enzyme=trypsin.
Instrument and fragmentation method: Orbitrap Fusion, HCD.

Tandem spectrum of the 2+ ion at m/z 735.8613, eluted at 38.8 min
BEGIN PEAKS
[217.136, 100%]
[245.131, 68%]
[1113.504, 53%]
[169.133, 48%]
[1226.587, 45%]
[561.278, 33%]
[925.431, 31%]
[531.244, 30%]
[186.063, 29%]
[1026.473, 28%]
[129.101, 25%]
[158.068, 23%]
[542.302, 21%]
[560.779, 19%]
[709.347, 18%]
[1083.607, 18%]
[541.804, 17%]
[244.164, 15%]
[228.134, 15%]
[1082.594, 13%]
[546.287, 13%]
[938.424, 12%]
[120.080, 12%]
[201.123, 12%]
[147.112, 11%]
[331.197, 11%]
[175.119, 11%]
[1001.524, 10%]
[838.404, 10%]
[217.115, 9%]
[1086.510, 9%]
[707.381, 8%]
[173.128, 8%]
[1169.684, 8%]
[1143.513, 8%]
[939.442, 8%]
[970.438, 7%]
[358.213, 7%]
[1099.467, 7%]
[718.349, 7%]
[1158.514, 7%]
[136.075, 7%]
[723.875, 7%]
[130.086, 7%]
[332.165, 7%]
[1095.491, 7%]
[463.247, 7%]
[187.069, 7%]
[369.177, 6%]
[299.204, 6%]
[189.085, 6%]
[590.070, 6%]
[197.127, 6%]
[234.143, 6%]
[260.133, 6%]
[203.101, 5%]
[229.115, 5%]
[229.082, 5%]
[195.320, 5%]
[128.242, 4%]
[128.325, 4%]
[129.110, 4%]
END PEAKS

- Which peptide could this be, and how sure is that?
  {"LMLSTSEYSQSPK": 0.99}

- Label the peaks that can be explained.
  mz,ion
147.112,y1
244.164,y2
331.197,y3
709.347,y6
838.404,y7
1026.473,y9
1113.504,y10
1226.587,y11
245.131,b2
358.213,b3
546.287,b5
925.431,b8
129.101,y1-H2O
130.086,y1-NH3
1095.491,y10-H2O
217.136,a2
173.128,internal LS-CO
189.085,internal ST
201.123,internal LS
332.165,internal MLS
136.075,immonium Y

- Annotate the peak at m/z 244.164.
  Peak m/z 244.164 -> y2: the last 2 residues (PK), charge 1+.

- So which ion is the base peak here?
  m/z 217.136, ion a2, the first 2 residues (LM), charge 1+, minus CO.

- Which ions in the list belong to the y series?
  y1, y2, y3, y6, y7, y9, y10 and y11.